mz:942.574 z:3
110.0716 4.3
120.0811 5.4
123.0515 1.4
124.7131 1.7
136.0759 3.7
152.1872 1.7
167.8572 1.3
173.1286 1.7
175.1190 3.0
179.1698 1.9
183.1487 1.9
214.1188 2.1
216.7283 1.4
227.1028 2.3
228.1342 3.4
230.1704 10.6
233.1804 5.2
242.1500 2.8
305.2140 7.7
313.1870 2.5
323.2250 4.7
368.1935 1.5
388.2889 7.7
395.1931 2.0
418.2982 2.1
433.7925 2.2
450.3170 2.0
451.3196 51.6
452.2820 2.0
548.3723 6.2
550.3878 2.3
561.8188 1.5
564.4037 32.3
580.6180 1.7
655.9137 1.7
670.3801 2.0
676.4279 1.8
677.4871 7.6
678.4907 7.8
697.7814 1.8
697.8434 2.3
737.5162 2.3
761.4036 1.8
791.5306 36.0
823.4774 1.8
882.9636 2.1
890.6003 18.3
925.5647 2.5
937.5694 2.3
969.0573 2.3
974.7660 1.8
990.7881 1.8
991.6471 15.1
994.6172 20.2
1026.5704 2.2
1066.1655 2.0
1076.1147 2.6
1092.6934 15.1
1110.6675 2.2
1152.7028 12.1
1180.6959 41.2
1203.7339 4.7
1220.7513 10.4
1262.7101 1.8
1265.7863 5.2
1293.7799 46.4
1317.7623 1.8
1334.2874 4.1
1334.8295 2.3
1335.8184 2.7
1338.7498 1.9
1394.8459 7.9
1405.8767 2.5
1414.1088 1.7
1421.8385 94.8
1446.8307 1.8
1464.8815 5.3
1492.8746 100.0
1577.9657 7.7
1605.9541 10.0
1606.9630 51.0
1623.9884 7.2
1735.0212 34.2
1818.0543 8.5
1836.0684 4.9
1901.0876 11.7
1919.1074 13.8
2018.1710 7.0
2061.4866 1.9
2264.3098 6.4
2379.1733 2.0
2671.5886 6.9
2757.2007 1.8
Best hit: [+304.2071]-K[+304.2071]QEWIQAIQTTVNLLK[+304.2071]
Probability correct: 0.99
PTMs: a TMTpro tag on the N-terminus, a TMTpro tag on K1 and a TMTpro tag on K16; Monoisotopic mass: 2824.6996 Da; Precursor neutral mass: 2824.700 Da; Residues whose order the peaks leave open: Q2-E3
Peaks accounted for:
m/z 214.1188: int VN
m/z 228.1342: int NL
m/z 242.1500: int IQ
m/z 305.2140: tag ion
m/z 313.1870: int IQA
m/z 451.3196: y1
m/z 564.4037: y2
m/z 677.4871: y3
m/z 737.5162: b1
m/z 791.5306: y4
m/z 890.6003: y5
m/z 991.6471: y6
m/z 994.6172: b3
m/z 1092.6934: y7
m/z 1152.7028: a4
m/z 1180.6959: b4
m/z 1203.7339: y8-NH3
m/z 1220.7513: y8
m/z 1265.7863: a5
m/z 1293.7799: b5
m/z 1421.8385: b6
m/z 1464.8815: a7
m/z 1492.8746: b7
m/z 1577.9657: a8
m/z 1605.9541: b8
m/z 1818.0543: b10-NH3
m/z 2018.1710: b12-NH3

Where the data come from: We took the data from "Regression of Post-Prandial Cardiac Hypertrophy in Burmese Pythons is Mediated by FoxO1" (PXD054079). The sample under study is from Python bivittatus. Sample conditions: material: heart ventricle tissue; mixed: pooled feeding timepoints (TMT multiplex). The proteins underwent trypsin digestion. Mass spectrometer: Q Exactive HF-X. Note that fragments of known charge are reported as if singly charged.